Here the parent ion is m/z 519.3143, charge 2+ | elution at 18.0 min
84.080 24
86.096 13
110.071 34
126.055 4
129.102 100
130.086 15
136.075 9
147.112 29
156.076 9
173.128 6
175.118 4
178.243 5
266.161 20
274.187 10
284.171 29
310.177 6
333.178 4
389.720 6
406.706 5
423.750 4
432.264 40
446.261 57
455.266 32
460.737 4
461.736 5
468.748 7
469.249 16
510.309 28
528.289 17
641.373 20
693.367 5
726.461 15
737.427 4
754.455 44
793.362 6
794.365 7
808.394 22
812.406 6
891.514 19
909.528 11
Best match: KRQDIIHK, confident
Mass error: -0.1 ppm
Share of listed intensity explained: 73%
Bonds covered: 5 of 7
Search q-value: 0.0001
Precursor neutral mass: 1036.614 Da
Order not shown by the fragments: R2-D4
Assignments:
129.102  y1-H2O
446.261  b7^2+
754.455  b6
110.071  immonium H
455.266  y7^2+
147.112  y1
284.171  y2
510.309  parent-H2O^2+
84.080  immonium K-NH3
266.161  y2-H2O
641.373  b5
891.514  b7
528.289  b4
130.086  y1-NH3
726.461  a6
86.096  immonium L/I
909.528  y7
737.427  b6-NH3

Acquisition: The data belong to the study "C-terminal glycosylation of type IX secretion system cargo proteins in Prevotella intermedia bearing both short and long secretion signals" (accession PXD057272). Sampled organism(s): Prevotella intermedia ATCC 25611 = DSM 20706. Cleavage enzyme: trypsin. Mass spectrometer used: Orbitrap Fusion Lumos.